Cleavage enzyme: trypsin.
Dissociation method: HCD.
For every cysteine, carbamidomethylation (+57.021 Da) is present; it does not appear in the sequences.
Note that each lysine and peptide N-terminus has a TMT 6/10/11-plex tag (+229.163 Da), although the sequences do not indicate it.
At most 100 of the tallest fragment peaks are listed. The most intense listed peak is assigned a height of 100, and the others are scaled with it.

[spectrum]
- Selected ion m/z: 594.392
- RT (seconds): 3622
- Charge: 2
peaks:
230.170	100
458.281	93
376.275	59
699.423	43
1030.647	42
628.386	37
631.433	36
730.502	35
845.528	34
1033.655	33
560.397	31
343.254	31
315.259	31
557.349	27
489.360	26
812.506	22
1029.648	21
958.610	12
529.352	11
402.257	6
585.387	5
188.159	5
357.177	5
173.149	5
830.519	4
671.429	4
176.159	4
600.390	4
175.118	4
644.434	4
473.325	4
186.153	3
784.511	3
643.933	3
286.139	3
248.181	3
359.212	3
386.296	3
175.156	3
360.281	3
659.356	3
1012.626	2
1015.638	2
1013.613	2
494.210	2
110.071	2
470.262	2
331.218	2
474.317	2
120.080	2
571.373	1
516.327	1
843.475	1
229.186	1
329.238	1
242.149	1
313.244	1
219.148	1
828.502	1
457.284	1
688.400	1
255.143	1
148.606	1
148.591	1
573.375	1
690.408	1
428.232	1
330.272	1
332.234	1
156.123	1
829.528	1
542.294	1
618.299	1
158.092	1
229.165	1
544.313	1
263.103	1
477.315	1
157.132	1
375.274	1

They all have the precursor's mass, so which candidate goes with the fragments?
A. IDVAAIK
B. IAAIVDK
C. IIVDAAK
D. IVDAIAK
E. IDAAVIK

A, that is, IDVAAIK.

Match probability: 99%
Fragment assignments:
230.170	intact tag
242.149	int VAA
286.139	int DVA
315.259	a1
343.254	b1
357.177	int DVAA
376.275	y1
458.281	b2
489.360	y2
529.352	a3
557.349	b3
560.397	y3
585.387	parent-H2O²⁺
600.390	a4
628.386	b4
631.433	y4
671.429	a5
699.423	b5
730.502	y5
784.511	a6
812.506	b6
828.502	y6-NH3
845.528	y6